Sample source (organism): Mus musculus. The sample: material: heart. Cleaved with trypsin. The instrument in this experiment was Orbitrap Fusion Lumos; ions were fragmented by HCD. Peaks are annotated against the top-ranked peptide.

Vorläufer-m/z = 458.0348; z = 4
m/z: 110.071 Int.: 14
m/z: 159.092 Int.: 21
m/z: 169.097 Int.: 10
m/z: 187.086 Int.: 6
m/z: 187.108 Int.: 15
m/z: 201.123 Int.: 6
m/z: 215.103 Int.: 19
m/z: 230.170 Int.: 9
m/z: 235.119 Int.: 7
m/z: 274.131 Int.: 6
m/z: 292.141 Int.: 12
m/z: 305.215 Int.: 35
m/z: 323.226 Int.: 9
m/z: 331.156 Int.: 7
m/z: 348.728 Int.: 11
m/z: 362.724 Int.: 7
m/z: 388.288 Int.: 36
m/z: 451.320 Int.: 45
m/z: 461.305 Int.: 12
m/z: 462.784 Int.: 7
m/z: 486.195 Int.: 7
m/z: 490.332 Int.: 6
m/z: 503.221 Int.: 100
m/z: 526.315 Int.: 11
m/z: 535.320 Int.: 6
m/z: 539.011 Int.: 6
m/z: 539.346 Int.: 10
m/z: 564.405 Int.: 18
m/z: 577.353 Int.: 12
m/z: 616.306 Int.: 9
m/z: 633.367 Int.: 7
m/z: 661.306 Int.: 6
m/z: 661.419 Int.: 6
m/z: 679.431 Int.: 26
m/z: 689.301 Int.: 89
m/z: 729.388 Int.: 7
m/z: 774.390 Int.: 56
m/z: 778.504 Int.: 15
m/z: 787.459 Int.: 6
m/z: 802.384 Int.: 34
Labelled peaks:
- y1 +K(+304.21), 451.320
- y2 +L, 564.405
- y3 +D, 679.431
- y4 +V, 778.504
- y7^2 +GPH, 535.320
- y9^3 +LK(+304.21), 539.011
- y10^3 +D, 577.353
- b2 +VD, 215.103
- b7^2, 526.315
- b9^2 +VD, 633.367
- y3-H2O, 661.419
- a2, 187.108
- int. GPH, 292.141
- imm H, 110.071
- whole tag, 305.215
- y9^3 isotope, 539.346
Candidates:
1) VDLK(+304.21)GPHVDLK(+304.21): 0.99
PTMs: a TMTpro tag on K4 and a TMTpro tag on K11 | Precursor mass error: +1.8 ppm | Matched intensity: 35% | From protein: AHNAK nucleoprotein 2 (Ahnak2, A0A7N9VR94) | Order not fixed by the main ion series: L3-K4, G5-H7